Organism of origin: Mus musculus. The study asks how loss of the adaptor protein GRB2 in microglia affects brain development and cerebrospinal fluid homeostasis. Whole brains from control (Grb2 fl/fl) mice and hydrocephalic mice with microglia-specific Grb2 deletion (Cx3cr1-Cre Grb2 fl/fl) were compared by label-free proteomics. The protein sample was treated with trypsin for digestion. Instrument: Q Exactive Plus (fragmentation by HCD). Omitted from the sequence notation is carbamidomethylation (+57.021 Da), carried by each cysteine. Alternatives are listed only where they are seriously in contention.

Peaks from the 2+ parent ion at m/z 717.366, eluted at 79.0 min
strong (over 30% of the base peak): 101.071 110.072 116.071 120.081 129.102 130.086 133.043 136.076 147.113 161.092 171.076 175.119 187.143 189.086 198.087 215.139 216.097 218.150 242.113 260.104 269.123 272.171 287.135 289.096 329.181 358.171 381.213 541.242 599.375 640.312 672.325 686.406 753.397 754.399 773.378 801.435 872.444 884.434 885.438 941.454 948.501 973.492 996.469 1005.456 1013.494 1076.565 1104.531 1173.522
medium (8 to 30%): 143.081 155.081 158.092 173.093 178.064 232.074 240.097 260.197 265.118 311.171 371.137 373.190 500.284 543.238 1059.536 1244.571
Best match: ATNAQFDSPEILK (very strong, 99%)
Formula: C63H100N16O22; Share of listed intensity explained: 27%; Observed mass: 1432.717 Da
Assignments: 101.071: imm. Q; 120.081: imm. F; 129.102: y1-H2O; 130.086: y1-NH3; 147.113: y1; 155.081: b2-H2O; 173.093: b2; 260.197: y2; 269.123: b3-H2O; 287.135: b3; 358.171: b4; 599.375: y5; 686.406: y6; 801.435: y7; 948.501: y8; 1059.536: y9-NH3; 1076.565: y9